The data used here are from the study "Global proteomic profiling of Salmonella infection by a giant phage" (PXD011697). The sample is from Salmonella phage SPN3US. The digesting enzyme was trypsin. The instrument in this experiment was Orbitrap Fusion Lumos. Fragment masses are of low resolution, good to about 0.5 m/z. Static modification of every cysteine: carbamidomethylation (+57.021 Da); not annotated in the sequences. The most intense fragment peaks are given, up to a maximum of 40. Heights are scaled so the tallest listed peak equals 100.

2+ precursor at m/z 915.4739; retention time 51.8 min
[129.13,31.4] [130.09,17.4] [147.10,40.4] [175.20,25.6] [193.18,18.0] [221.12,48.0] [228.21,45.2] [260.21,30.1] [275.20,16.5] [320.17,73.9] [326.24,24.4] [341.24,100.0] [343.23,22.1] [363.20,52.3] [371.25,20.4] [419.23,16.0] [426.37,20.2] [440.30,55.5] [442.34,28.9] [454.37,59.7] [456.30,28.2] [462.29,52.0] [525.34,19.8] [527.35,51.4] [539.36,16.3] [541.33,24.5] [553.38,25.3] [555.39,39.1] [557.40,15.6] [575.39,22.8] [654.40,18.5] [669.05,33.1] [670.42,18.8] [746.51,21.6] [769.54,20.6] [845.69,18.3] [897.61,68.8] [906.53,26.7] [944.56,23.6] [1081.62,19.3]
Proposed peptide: GYVVTNN[Deamidated]HVVDNASVIK, uncertain; alternatively GYVVTN[Deamidated]NHVVDNASVIK, uncertain
Neutral mass: 1828.933 Da
Peak labels (top candidate):
[129.13,31.4](y1-H2O) [130.09,17.4](?) [147.10,40.4](y1) [175.20,25.6](?) [193.18,18.0](a2) [221.12,48.0](b2) [228.21,45.2](?) [260.21,30.1](y2) [275.20,16.5](?) [320.17,73.9](b3) [326.24,24.4](?) [341.24,100.0](y3-H2O) [343.23,22.1](?) [363.20,52.3](?) [371.25,20.4](?) [419.23,16.0](b4) [426.37,20.2](?) [440.30,55.5](?) [442.34,28.9](?) [454.37,59.7](?) [456.30,28.2](?) [462.29,52.0](?) [525.34,19.8](?) [527.35,51.4](?) [539.36,16.3](?) [541.33,24.5](y10 2+) [553.38,25.3](?) [555.39,39.1](?) [557.40,15.6](?) [575.39,22.8](?) [654.40,18.5](?) [669.05,33.1](?) [670.42,18.8](?) [746.51,21.6](y7) [769.54,20.6](?) [845.69,18.3](?) [897.61,68.8](?) [906.53,26.7](precursor-H2O 2+) [944.56,23.6](y9) [1081.62,19.3](y10)